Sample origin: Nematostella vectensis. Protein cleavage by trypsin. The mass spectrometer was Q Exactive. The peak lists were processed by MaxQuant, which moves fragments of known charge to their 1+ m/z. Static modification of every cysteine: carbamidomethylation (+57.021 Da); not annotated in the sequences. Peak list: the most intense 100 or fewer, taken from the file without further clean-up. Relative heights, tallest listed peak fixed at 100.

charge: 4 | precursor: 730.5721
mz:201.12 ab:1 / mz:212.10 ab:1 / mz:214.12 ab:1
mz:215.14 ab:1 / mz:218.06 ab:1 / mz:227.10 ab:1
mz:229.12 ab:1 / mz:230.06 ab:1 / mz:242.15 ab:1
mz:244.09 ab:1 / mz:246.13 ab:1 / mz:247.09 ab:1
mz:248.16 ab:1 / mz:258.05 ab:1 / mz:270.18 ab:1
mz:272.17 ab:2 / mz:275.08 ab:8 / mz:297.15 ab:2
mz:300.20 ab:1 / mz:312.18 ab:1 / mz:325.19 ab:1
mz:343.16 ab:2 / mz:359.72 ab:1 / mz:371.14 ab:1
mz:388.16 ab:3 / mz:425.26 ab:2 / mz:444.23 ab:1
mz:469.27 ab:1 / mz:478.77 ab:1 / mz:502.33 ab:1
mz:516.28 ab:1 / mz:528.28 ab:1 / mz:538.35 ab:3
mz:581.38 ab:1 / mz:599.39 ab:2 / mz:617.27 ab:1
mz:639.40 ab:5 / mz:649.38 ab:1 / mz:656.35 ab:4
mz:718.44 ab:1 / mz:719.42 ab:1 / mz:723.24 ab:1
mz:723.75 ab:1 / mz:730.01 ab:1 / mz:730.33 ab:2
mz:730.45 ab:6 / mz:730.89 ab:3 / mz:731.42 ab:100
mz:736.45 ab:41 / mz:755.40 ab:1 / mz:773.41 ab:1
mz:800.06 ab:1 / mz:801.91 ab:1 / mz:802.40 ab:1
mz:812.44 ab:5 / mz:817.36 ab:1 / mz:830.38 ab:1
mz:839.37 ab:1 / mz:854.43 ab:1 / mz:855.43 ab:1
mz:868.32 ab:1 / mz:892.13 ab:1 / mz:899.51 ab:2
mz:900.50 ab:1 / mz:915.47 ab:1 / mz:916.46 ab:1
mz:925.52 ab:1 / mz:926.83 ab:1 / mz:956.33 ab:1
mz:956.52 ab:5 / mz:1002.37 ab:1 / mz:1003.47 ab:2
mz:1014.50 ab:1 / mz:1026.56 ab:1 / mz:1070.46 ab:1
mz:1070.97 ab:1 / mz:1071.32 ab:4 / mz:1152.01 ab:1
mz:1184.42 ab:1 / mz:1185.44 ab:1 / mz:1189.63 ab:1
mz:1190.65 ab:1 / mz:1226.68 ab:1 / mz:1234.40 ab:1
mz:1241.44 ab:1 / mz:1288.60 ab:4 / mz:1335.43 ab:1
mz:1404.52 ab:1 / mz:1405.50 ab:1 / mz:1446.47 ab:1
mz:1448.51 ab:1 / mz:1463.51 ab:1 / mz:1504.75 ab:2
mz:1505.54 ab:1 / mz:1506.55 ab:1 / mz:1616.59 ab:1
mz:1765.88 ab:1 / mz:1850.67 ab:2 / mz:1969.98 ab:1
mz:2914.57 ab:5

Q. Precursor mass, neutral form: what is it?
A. (m/z − 1.00728) × 4 = 2918.259 Da.

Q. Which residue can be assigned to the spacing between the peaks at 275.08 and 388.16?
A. They sit 113.08 apart, and that matches leucine or isoleucine (L/I) (residue mass 113.08).

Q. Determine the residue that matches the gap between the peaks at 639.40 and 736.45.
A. The gap amounts to 97.05; the matching residue is proline (P) at residue mass 97.05.

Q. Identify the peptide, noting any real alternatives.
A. NCIQTYPEHCSDDDDLGYPTIIRH
Estimated confidence: secure

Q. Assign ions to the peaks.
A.
  201.12 internal DL-CO
  215.14 internal TI
  227.10 internal PE
  229.12 internal DL
  242.15 internal IQ
  247.09 a2
  258.05 b2-NH3
  275.08 b2
  312.18 y2
  359.72 y6-H2O++
  371.14 b3-NH3
  388.16 b3
  425.26 y3
  478.77 y8++
  538.35 y4
  581.38 internal PTIIR
  617.27 b5
  639.40 y5
  718.44 y6-H2O
  719.42 y6-NH3
  736.45 y6
  868.32 b14++
  899.51 y7
  956.52 y8
  1002.37 b17-NH3++
  1070.46 y18++
  1070.97 y18++ isotope
  1152.01 y19++
  1850.67 b15

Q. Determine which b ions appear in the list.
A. b2, b3, b5, b14 and b15.

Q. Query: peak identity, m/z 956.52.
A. The ion observed at m/z 956.52 is y8. It represents the last 8 residues (GYPTIIRH), charge 1+.

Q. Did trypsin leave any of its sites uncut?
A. Yes, 1; the enzyme did not cut after R23.

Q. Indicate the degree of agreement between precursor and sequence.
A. The mass error is -0.2 ppm, as the calculated m/z is 730.5723.